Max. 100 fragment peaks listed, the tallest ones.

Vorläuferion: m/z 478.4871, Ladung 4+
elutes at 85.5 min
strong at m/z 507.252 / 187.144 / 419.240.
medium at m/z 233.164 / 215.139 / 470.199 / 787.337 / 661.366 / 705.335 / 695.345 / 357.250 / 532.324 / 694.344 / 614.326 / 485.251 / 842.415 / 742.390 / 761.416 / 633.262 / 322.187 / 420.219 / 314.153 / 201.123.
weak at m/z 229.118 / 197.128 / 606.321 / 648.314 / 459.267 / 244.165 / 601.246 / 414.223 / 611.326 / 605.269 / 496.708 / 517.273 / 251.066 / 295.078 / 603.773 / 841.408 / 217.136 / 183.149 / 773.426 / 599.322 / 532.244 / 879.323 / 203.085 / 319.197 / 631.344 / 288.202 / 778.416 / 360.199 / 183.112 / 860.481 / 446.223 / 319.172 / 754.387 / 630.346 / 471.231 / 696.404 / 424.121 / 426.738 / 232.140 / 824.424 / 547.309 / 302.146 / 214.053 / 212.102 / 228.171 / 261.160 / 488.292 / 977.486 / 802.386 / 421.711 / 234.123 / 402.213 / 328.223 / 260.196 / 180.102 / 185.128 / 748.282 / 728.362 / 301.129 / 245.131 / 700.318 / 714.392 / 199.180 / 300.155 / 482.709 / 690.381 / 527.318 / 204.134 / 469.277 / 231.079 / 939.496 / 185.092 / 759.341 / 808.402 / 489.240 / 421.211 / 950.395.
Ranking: {"TLLMM(+15.99)PHHDNVVSTSGR": "fair, 80%", "TLLM(+15.99)MPHHDNVVSTSGR": "speculative, 20%"}
Same sequence; the site is what is uncertain.
From protein: Large ribosomal subunit protein uL4 (rplD, Q8KAH3)
Organism: Chlorobaculum tepidum
Neutral mass: 1909.919 Da
Fragment annotation (best match): 187.144 a2, 197.128 b2-H2O, 215.139 b2, 232.140 y2, 302.146 y3-NH3, 319.172 y3, 328.223 b3, 402.213 y4-H2O, 420.219 y4, 459.267 b4, 489.240 b8²⁺, 507.252 y5, 601.246 int PHHDN, 603.773 b10²⁺, 606.321 y6, 700.318 int PHHDNV
Likely interfering peptide: LFM(+15.99)DITAK, 2+, precursor 477.75. Ions: 261.160 b2, 319.197 y3, 547.309 y5, 694.344 y6, 841.408 y7

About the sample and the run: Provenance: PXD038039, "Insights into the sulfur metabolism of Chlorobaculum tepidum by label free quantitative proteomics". The material is from Chlorobaculum tepidum TLS. Sample details: material: whole cell lysate; time: 40 hours post incubation. Protease: trypsin. MS2 fragmentation method: HCD.